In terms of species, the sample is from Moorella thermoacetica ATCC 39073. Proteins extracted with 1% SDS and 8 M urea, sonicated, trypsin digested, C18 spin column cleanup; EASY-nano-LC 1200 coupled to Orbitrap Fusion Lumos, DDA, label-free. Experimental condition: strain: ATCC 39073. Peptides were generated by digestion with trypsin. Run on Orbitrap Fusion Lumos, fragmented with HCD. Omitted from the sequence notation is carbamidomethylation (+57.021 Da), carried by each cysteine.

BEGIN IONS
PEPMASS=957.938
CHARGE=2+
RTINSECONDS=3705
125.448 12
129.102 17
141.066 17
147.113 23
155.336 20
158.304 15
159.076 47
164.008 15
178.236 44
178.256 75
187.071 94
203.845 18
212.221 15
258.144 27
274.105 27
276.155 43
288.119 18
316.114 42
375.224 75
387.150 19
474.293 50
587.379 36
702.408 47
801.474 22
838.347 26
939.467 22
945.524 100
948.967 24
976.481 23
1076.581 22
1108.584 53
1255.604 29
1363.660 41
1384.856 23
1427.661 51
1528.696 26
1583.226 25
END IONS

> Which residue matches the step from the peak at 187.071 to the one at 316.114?
Measured gap 129.043 versus residue mass 129.043: a match to glutamate (E).

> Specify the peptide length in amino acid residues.
Number of residues: 18.

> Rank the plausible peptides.
1. GEEATGDM(ox)YGSVDLVVEK (secure)

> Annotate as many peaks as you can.
* 147.113 = y1
* 276.155 = y2
* 375.224 = y3
* 474.293 = y4
* 587.379 = y5
* 702.408 = y6
* 801.474 = y7
* 945.524 = y9
* 1108.584 = y10
* 1427.661 = y13
* 187.071 = b2
* 316.114 = b3
* 387.150 = b4
* 129.102 = y1-H2O
* 258.144 = y2-H2O
* 159.076 = a2
* 288.119 = a3
* 274.105 = int. TGD

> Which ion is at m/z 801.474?
What appears at m/z 801.474 is y7, namely the last 7 residues (VDLVVEK), charge 1+.

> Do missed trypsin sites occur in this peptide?
No missed cleavages.